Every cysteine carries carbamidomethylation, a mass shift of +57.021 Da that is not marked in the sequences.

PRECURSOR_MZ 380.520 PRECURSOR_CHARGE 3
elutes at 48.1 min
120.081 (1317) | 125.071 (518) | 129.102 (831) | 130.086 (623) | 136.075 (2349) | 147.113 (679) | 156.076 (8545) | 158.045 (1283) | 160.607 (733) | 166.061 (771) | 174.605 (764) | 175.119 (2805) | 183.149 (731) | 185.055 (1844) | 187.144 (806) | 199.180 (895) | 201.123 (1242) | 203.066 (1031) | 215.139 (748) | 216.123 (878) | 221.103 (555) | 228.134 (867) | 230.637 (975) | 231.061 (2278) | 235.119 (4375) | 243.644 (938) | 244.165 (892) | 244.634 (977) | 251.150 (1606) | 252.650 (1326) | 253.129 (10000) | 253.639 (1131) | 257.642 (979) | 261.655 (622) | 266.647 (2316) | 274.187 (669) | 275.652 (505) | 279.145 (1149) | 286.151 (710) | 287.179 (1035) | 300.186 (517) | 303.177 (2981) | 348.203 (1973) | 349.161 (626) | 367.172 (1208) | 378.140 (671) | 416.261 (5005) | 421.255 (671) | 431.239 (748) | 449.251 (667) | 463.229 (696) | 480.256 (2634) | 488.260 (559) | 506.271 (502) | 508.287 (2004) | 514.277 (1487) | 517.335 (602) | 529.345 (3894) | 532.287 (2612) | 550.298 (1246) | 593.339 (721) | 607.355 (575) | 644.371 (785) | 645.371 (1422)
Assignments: {"175.119": "y1 +R", "120.081": "immonium F", "136.075": "immonium Y"}
Peptide call: YEFSSHITR
Match probability: 0.50
Neutral mass: 1138.538 Da

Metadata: Sample: Homo sapiens. Experimental condition: strain: MOLM-14; material: cells; genotype: NRAS G12C; extract: multiplexed kinase inhibitor bead enrichment. The digestion used trypsin. The peptide ions were fragmented by HCD; the mass spectrometer was Q Exactive HF.